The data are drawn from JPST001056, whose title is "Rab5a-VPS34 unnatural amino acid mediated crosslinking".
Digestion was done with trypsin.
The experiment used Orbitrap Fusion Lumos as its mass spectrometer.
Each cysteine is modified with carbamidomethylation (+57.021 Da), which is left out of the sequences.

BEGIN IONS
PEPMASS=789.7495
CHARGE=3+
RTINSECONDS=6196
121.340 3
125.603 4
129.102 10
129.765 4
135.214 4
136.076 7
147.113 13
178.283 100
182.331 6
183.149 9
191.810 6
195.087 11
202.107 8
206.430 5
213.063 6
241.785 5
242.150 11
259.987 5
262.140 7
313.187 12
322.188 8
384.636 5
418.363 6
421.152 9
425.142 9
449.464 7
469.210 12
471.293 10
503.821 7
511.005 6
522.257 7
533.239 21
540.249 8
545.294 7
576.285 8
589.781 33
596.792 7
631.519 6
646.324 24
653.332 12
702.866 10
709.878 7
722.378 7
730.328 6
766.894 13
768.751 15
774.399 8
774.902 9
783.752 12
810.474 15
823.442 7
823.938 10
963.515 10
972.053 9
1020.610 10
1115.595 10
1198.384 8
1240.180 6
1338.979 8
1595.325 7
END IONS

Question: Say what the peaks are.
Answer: 147.113 -> y1 +K, 262.140 -> y2 +D, 522.257 -> y4 +LM[+15.9949], 722.378 -> y6 +IS, 963.515 -> y8 +QI, 972.053 -> y16++, 1115.595 -> y19++ +GDD, 195.087 -> b2 +HG, 425.142 -> b4 +DD, 469.210 -> b8++, 533.239 -> b9++ +Q, 589.781 -> b10++ +L, 646.324 -> b11++ +I, 702.866 -> b12++ +L, 766.894 -> b13++ +Q, 823.442 -> b14++ +I, 129.102 -> y1-H2O, 545.294 -> y5-CH4SO, 783.752 -> prec-H2O+++, 823.938 -> b14++ isotope

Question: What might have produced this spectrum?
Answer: HGDDLRQDQLILQIISLM[+15.9949]DK
Probability correct: 99%